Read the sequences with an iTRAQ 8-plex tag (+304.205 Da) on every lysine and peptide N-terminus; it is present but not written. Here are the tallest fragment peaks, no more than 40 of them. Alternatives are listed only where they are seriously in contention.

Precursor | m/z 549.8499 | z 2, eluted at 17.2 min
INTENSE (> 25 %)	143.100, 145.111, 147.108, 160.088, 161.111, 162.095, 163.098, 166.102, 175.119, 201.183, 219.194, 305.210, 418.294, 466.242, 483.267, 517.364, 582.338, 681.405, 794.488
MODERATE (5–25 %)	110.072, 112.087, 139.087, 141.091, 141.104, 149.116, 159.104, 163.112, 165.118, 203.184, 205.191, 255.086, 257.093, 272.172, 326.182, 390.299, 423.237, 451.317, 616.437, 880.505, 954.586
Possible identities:
  IVVPPGGR: very strong, 98%
PTMs: only the fixed ones
Error: -1.0 ppm
Explained intensity: 36%
Cleavages seen: 4 of 7
Peak labels: 681.405: y7, 483.267: y5, 418.294: b1, 175.119: y1, 466.242: y5-NH3, 517.364: b2, 305.210: cleaved tag, 582.338: y6, 616.437: b3, 390.299: a1, 112.087: immonium R-NH3

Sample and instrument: Origin (species): Acanthochromis polyacanthus. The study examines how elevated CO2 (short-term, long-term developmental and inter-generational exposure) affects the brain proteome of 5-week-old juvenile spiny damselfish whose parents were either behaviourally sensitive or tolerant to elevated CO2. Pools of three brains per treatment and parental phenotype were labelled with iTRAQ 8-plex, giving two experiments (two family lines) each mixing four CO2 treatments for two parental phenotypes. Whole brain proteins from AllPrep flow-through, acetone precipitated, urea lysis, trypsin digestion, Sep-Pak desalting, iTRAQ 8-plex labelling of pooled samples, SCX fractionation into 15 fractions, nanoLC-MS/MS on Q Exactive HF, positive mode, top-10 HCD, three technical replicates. Experimental condition: material: whole brain; time: juvenile, 5 weeks old; extract: protein, tryptic peptides, SCX fractionated; mixed channels: control and elevated CO2 (short-term, long-term, inter-generational) for sensitive and tolerant parental phenotypes. Proteins were subjected to digestion with trypsin. MS used: Q Exactive HF.